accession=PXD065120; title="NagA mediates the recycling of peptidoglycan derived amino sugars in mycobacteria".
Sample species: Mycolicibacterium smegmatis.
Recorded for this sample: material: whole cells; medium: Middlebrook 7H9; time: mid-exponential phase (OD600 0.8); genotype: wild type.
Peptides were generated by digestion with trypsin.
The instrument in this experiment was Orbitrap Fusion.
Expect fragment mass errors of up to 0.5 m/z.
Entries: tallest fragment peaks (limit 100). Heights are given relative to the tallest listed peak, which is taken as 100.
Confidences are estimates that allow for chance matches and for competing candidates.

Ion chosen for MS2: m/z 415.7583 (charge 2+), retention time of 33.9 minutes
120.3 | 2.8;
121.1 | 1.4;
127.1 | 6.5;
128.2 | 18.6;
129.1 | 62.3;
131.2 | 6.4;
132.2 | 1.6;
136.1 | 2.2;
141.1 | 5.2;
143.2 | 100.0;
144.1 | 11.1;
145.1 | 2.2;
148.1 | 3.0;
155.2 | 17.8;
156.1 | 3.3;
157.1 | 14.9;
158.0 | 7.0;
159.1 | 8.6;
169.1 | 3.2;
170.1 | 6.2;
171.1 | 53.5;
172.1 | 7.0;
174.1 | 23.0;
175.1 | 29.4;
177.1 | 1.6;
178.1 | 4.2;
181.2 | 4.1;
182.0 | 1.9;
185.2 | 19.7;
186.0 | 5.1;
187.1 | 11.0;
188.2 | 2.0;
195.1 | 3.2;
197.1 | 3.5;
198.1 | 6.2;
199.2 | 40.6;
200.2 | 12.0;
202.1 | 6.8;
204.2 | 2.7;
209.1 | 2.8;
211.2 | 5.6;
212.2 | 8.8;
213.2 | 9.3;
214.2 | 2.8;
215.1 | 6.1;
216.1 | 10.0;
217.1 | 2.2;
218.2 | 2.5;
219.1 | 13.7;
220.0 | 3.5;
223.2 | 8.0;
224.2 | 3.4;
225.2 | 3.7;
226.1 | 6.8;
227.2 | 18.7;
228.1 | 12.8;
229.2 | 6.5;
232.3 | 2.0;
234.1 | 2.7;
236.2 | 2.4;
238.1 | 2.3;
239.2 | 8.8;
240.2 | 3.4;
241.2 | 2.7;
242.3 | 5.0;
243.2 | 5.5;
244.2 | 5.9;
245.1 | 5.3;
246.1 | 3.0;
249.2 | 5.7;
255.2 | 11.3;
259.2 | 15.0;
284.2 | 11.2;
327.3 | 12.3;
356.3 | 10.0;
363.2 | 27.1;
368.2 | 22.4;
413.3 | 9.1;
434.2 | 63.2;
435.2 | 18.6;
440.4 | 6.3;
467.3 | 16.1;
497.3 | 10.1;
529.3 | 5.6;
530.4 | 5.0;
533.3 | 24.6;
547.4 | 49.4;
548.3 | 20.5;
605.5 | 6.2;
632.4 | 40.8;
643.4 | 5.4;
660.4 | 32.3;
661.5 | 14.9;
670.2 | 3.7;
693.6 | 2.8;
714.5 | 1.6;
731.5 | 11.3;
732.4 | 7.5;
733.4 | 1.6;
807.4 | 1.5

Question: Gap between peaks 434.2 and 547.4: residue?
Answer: With a residue mass of 113.1, leucine or isoleucine (L/I) matches the gap of 113.2.

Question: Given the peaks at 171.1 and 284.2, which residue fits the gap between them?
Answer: Measured gap 113.1 versus residue mass 113.1: a match to leucine or isoleucine (L/I).

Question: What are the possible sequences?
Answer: VAILSATR
Posterior probability: 95%

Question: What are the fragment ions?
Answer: 175.1 y1 | 434.2 y4 | 547.4 y5 | 660.4 y6 | 731.5 y7 | 171.1 b2 | 284.2 b3 | 157.1 y1-H2O | 259.2 y2-NH3 | 529.3 y5-H2O | 643.4 y6-NH3 | 143.2 a2 | 435.2 y4 isotope | 548.3 y5 isotope | 661.5 y6 isotope

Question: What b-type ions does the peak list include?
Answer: b2 and b3.

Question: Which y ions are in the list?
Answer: y1, y4, y5, y6 and y7.

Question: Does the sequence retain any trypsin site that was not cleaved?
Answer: No missed sites.

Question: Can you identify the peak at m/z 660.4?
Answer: Peak m/z 660.4 -> y6: the last 6 residues (ILSATR), charge 1+.